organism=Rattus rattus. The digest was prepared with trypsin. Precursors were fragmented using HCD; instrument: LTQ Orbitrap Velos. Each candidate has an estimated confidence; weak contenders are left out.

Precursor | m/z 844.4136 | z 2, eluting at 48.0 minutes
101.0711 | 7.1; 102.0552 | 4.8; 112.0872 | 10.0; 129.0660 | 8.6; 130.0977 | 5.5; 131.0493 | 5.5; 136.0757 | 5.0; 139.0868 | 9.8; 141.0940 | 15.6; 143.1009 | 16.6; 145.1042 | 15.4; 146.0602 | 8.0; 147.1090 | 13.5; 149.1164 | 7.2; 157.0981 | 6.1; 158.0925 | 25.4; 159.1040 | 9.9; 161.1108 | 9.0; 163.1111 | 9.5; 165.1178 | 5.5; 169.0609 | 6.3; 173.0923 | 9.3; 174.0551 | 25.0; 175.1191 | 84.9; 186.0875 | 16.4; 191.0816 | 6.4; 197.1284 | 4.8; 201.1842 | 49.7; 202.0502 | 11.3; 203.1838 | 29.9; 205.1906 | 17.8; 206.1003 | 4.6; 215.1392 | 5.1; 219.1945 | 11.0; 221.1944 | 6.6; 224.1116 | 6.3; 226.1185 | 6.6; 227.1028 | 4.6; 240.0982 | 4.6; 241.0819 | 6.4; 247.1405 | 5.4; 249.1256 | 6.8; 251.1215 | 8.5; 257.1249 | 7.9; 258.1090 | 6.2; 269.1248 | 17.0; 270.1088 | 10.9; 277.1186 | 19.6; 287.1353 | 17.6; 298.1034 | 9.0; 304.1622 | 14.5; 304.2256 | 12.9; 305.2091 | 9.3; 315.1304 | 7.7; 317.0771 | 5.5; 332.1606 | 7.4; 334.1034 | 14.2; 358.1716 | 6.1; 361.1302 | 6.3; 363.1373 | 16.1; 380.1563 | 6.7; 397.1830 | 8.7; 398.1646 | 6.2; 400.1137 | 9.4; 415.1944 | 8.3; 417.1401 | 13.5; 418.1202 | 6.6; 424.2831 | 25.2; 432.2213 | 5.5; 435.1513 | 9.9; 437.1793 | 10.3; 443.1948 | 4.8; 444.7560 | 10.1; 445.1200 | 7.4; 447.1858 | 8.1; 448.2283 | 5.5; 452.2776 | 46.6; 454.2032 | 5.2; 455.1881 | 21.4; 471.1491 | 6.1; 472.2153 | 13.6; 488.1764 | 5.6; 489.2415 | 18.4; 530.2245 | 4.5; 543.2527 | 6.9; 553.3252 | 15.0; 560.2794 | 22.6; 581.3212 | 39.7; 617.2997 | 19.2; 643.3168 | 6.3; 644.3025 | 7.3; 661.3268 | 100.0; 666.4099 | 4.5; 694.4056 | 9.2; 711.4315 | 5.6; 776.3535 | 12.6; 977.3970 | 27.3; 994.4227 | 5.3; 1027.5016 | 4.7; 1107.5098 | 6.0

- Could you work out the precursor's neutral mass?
  Applying (m/z − 1.00728) × 2 yields 1686.813 Da.

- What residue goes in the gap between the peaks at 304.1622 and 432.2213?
  The gap equals 128.0591 and corresponds to glutamine (Q), which has a residue mass of 128.0586.

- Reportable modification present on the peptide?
  Yes, the peptide is modified: an iTRAQ 8-plex tag on the N-terminus and dioxidation on W4.

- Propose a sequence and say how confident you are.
  1. [iTRAQ8plex]-FEIW[Dioxidation]DTAGQER (90%)

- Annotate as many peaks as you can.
  175.1191 = y1, 304.1622 = y2, 432.2213 = y3, 489.2415 = y4, 560.2794 = y5, 661.3268 = y6, 776.3535 = y7, 994.4227 = y8, 1107.5098 = y9, 452.2776 = b1, 581.3212 = b2, 694.4056 = b3, 1027.5016 = b5, 158.0925 = y1-NH3, 287.1353 = y2-NH3, 415.1944 = y3-NH3, 472.2153 = y4-NH3, 543.2527 = y5-NH3, 643.3168 = y6-H2O, 644.3025 = y6-NH3, 977.3970 = y8-NH3, 424.2831 = a1, 553.3252 = a2, 666.4099 = a3, 129.0660 = internal-AG, 173.0923 = internal-TA, 186.0875 = internal-GQ, 240.0982 = internal-QE-H2O, 257.1249 = internal-AGQ, 258.1090 = internal-QE, 315.1304 = internal-GQE, 332.1606 = internal-IW[Dioxidation], 334.1034 = internal-W[Dioxidation]D, 358.1716 = internal-TAGQ, 417.1401 = internal-W[Dioxidation]DT-H2O, 435.1513 = internal-W[Dioxidation]DT, 447.1858 = internal-IW[Dioxidation]D, 101.0711 = immonium Q, 102.0552 = immonium E, 112.0872 = immonium R-NH3, 305.2091 = cleaved tag